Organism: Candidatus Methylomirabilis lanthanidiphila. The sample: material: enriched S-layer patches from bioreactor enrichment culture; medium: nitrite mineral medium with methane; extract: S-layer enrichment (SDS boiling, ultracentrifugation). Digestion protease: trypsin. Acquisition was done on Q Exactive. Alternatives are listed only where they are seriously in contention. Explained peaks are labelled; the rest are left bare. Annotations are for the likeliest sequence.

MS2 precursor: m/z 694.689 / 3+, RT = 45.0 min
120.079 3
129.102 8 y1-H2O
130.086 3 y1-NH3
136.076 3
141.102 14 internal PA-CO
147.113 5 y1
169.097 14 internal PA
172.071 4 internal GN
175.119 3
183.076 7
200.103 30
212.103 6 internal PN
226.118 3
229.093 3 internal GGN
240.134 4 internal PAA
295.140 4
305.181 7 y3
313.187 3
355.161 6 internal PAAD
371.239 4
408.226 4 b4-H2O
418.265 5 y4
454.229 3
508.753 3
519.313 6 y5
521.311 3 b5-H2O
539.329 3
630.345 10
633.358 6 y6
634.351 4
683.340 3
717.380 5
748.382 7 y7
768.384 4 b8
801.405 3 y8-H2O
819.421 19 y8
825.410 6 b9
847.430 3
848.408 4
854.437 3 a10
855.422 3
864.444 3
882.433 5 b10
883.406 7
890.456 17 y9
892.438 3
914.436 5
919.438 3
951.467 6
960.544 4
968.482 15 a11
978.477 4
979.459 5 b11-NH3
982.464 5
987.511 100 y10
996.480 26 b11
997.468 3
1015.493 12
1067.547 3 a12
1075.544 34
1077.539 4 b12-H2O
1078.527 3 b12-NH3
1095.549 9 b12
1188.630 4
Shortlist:
- LPNTLS[Formyl]GGGGNVPAADNTLGTK (confidence 75%)
- [Formyl]-LPNTLSGGGGNVPAADNTLGTK (confidence 10%)
These differ only in where the modification sits.
Source protein: IPTL-CTERM protein sorting domain-containing protein (MELA_00855, A0A564ZIL9) | Protein positions: 150-171 | Taxon: Candidatus Methylomirabilis | Observed mass: 2081.045 Da